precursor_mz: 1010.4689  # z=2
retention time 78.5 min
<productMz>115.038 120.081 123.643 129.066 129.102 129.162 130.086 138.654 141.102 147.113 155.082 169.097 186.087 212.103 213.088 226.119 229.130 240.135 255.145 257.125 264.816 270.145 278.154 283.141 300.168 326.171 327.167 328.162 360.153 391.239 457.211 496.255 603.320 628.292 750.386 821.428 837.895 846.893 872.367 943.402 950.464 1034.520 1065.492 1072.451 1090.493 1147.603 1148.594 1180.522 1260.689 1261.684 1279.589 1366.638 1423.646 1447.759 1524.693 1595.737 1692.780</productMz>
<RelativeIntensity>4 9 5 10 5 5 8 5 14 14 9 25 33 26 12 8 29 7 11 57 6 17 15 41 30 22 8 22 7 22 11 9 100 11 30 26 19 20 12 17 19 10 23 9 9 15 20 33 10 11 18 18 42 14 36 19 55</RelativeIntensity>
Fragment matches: [(147.113, "y1 +K"), (278.154, "y2 +M"), (391.239, "y3 +L"), (603.320, "y5 +PD"), (750.386, "y6 +F"), (821.428, "y7 +A"), (950.464, "y8 +E"), (1065.492, "y9 +D"), (1180.522, "y10 +D"), (1279.589, "y11 +V"), (1423.646, "y13 +GS"), (1524.693, "y14 +T"), (1595.737, "y15 +A"), (1692.780, "y16 +P"), (846.893, "y16^2+"), (129.066, "b2 +AG"), (186.087, "b3 +G"), (257.125, "b4 +A"), (328.162, "b5 +A"), (496.255, "b7 +PA"), (129.102, "y1-H2O"), (130.086, "y1-NH3"), (837.895, "y16-H2O^2+"), (229.130, "a4"), (300.168, "a5"), (141.102, "internal AP-CO"), (169.097, "internal AP"), (213.088, "internal PD"), (240.135, "internal AAP"), (270.145, "internal PAT"), (326.171, "internal PDL"), (327.167, "internal PATG"), (360.153, "internal FPD"), (457.211, "internal PDLM"), (120.081, "imm F")]
Proposed sequence: AGGAAPATGSVDDEAFPDLMK
Match confidence: confident, 99%
Molecular formula: C86H134N22O32S
Calculated monoisotopic mass: 2018.9255 Da
Precursor mass error: -1.1 ppm
Intensity explained: 75%
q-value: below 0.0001
Neutral mass: 2018.923 Da
Order taken from the database: A1-G2, G9-S10, P17-D18

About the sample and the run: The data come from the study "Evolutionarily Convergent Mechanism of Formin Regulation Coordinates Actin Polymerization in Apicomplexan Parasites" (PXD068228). The sample originates from Toxoplasma gondii ME49. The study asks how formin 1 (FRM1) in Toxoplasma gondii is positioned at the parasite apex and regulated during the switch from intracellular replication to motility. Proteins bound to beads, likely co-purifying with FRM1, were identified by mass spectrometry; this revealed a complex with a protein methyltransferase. The sample: strain: ME49; extract: in-gel tryptic digest. Digestion protease: trypsin. The measurements were made on Orbitrap Eclipse.